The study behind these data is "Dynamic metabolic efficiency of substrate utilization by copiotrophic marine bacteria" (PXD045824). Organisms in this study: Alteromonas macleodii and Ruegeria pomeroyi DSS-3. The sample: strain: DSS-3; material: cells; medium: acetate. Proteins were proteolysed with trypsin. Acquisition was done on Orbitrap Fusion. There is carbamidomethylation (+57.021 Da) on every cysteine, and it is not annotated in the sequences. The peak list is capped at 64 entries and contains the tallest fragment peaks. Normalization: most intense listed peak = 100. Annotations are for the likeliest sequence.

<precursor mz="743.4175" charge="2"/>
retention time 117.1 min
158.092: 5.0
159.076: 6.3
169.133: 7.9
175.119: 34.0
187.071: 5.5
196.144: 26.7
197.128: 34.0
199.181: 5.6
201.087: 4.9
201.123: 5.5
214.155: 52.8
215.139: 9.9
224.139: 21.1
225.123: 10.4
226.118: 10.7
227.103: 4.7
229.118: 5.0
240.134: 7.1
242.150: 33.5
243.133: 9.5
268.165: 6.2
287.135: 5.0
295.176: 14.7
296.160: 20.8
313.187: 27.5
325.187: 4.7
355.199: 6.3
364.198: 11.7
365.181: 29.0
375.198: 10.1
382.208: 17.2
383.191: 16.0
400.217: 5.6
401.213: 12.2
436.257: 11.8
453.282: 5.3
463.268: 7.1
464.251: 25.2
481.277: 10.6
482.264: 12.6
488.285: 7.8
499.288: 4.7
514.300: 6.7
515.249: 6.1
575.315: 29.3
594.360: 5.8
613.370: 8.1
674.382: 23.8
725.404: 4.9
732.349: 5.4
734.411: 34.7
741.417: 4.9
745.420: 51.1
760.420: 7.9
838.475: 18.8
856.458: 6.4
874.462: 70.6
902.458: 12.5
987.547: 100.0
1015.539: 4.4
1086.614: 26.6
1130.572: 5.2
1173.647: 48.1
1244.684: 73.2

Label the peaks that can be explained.
y1 +R = 175.119 | y3 +AE = 375.198 | y4 +L = 488.285 | y5 +S = 575.315 | y6 +V = 674.382 | y7 +A = 745.420 | y8 +E = 874.462 | y9 +L = 987.547 | y10 +V = 1086.614 | y11 +S = 1173.647 | y12 +A = 1244.684 | b2 +QL = 242.150 | b3 +A = 313.187 | b4 +S = 400.217 | b5 +V = 499.288 | b7 +LE = 741.417 | y1-NH3 = 158.092 | y2-NH3 = 287.135 | y8-H2O = 856.458 | b2-H2O = 224.139 | b2-NH3 = 225.123 | b3-H2O = 295.176 | b3-NH3 = 296.160 | b4-H2O = 382.208 | b4-NH3 = 383.191 | b5-H2O = 481.277 | b5-NH3 = 482.264 | b6-H2O = 594.360 | a2 = 214.155 | p-H2O++ = 734.411 | AS internal = 159.076 | EA internal = 201.087 | SL internal = 201.123 | LE-CO internal = 215.139 | LE internal = 243.133

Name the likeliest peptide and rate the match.
QLASVLEAVSLAER
P(correct): 99%
Next best: none in contention